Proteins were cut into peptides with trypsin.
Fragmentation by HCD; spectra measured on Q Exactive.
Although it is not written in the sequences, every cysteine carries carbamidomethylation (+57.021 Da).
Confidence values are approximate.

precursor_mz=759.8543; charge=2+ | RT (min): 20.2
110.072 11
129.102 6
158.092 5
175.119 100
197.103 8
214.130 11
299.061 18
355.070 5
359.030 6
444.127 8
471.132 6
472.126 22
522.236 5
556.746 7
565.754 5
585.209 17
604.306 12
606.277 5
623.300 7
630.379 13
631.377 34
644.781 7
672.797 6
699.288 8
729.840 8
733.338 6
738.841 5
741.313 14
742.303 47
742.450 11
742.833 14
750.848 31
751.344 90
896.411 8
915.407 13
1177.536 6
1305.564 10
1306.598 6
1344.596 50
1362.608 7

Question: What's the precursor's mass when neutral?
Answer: A neutral mass of 1517.694 Da follows from (m/z − 1.00728) × 2.

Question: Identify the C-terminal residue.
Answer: Arginine, written R.

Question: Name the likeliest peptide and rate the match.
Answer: GRQGSHYEQSVDR
Posterior probability: 99%

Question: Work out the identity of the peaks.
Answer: {"y1": 175.12, "precursor-17^2": 751.34, "b12": 1344.60, "precursor-18^2": 750.85, "b8": 915.41, "y5": 604.31, "imm H": 110.07, "b2": 214.13, "y11": 1305.56, "y7": 896.41, "b2-17": 197.10, "y11-17^2": 644.78, "b10-18^2": 556.75, "b6": 623.30, "y10": 1177.54, "b12^2": 672.80, "y6": 733.34, "b6-17": 606.28, "b9^2": 522.24, "b10^2": 565.75, "y1-17": 158.09}